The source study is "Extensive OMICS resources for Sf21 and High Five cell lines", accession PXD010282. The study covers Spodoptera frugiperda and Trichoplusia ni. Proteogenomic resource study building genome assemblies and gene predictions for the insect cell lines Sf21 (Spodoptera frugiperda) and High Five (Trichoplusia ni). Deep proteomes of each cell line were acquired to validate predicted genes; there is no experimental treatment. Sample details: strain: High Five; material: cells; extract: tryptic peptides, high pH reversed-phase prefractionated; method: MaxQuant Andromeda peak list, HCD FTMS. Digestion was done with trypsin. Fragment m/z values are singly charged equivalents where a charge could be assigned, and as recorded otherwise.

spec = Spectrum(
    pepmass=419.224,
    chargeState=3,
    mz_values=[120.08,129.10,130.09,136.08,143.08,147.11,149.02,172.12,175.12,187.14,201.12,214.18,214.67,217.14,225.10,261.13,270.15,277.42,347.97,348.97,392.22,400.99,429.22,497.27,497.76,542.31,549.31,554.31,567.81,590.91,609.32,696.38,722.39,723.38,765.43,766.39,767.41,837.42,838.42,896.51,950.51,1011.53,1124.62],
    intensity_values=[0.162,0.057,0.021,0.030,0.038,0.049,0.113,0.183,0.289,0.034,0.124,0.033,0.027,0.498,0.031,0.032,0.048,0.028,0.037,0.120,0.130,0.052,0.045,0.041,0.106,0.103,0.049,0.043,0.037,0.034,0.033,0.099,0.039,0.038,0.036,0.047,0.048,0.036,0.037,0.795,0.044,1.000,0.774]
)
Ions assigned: y1 at 175.12; y6^2 at 392.22; y7 at 896.51; y8 at 1011.53; y9 at 1124.62; y3-NH3 at 429.22; y4-NH3 at 542.31; y6-NH3 at 766.39; y8-H2O^2 at 497.27; y8-NH3^2 at 497.76; a2 at 217.14; internal LS at 201.12; internal SH at 225.10
Putative peptide: MLDLSHIRDR
Reliability: 0.99
Modifications: none; Explained intensity: 71%; Cleavages seen: 5 of 9; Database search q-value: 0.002; Precursor neutral mass: 1254.650 Da